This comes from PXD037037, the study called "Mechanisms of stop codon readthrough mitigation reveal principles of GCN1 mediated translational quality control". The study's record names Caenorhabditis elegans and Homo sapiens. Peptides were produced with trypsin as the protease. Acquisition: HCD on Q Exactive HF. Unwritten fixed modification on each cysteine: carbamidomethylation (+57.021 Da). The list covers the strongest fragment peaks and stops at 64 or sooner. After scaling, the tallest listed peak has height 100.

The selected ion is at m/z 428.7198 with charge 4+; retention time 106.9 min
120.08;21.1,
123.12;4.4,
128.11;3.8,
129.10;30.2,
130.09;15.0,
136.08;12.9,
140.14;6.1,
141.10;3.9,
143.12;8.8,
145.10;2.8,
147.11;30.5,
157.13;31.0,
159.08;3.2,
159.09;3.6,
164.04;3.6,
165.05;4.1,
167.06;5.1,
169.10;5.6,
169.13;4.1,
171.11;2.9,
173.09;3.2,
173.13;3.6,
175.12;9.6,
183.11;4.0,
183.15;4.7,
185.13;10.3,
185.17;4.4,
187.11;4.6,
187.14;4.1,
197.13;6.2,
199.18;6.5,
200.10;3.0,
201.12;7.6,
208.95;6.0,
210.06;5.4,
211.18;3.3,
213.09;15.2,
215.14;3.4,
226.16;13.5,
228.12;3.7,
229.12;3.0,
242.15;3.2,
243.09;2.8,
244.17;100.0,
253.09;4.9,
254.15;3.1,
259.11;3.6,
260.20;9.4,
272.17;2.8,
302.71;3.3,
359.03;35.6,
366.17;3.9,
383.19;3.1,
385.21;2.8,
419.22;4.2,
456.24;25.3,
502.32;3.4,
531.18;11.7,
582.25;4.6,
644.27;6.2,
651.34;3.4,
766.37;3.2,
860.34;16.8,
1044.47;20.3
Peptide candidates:
1) ALSELHDYDVIPDPK (very high, 99%)
Monoisotopic mass: 1710.8465 Da; Share of listed intensity explained: 59%; Bonds covered: 8 of 14; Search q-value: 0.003; Protein: Cytochrome c oxidase subunit 5A, mitochondrial (cox-5A, P55954); Position in protein: 65-79; Organism: Caenorhabditis elegans; Order not fixed by the main ion series: A1-L2, E4-H6, Y8-D9, V10-I11, P12-D13
Fragment ions: {"147.11": "y1", "244.17": "y2", "456.24": "y4", "185.13": "b2", "272.17": "b3", "651.34": "b6", "766.37": "b7", "1044.47": "b9", "129.10": "y1-18", "130.09": "y1-17", "226.16": "y2-18", "254.15": "b3-18", "383.19": "b4-18", "157.13": "a2", "173.13": "int(LS-28)", "183.11": "int(LS-18)", "201.12": "int(LS)", "213.09": "int(PD)", "253.09": "int(HD)", "366.17": "int(LHD)", "531.18": "int(HDYD)", "136.08": "imm Y"}